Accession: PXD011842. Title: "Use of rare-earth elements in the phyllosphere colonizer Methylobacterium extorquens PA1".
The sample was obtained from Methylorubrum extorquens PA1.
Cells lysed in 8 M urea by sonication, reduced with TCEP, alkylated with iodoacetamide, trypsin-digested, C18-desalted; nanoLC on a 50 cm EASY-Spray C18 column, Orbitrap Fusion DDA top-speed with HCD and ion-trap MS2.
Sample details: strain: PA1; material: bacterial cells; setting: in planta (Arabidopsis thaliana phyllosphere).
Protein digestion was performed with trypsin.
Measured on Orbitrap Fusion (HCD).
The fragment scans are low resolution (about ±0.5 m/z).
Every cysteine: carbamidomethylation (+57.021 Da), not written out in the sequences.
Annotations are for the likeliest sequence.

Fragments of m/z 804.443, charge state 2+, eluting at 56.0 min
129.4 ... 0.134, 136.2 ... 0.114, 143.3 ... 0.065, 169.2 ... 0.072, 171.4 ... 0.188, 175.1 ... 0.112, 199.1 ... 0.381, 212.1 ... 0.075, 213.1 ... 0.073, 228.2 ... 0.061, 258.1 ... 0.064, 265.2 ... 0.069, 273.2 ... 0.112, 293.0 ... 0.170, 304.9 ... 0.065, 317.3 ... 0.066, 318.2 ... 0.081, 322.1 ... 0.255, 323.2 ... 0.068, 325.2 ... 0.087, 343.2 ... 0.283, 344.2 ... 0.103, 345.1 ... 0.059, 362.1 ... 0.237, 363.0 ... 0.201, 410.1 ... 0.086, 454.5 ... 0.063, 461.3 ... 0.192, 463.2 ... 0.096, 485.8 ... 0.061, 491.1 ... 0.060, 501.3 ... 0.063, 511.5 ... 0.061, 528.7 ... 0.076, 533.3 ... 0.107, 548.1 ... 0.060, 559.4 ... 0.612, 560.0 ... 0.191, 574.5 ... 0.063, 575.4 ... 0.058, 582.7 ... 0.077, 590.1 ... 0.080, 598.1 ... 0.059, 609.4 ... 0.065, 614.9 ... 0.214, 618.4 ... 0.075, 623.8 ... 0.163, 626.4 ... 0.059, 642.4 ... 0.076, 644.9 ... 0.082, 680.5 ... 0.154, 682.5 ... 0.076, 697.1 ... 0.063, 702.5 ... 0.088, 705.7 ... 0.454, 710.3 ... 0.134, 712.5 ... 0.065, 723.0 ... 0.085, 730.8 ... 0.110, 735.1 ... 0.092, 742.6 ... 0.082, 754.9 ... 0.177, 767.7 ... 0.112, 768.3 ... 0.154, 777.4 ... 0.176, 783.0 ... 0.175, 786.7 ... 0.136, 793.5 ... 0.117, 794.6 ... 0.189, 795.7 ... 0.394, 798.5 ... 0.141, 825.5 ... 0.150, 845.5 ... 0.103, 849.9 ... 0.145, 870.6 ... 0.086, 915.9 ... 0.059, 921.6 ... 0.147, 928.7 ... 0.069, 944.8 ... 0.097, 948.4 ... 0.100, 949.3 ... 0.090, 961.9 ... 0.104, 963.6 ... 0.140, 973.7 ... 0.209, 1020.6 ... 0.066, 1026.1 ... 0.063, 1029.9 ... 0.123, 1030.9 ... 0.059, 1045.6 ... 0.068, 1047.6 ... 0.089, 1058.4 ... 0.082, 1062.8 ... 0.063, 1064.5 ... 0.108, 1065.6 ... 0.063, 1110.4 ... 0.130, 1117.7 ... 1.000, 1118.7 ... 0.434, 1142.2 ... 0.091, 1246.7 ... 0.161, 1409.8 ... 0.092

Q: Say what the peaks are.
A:
y_1 +R: 175.1
y_2 +F: 322.1
y_5 +TQE: 680.5
y_6 +L: 793.5
y_7 +K: 921.6
y_7++: 461.3
y_8 +V: 1020.6
y_9 +P: 1117.7
y_9++: 559.4
y_10 +E: 1246.7
y_10++: 623.8
y_11 +Y: 1409.8
y_11++: 705.7
y_12++ +V: 754.9
b_2 +VV: 199.1
b_3 +Y: 362.1
b_4 +E: 491.1
b_8: 928.7
b_7-NH3: 798.5
a_4: 463.2
p-H2O++: 795.7
immonium Y: 136.2
y_9 isotope: 1118.7

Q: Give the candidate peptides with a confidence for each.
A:
1. VVYEPVKLTQEFR	0.99

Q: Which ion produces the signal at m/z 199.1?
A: The ion observed at m/z 199.1 is b_2. It represents the first 2 residues (VV), charge 1+.

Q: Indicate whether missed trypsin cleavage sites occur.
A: 1, namely after K7.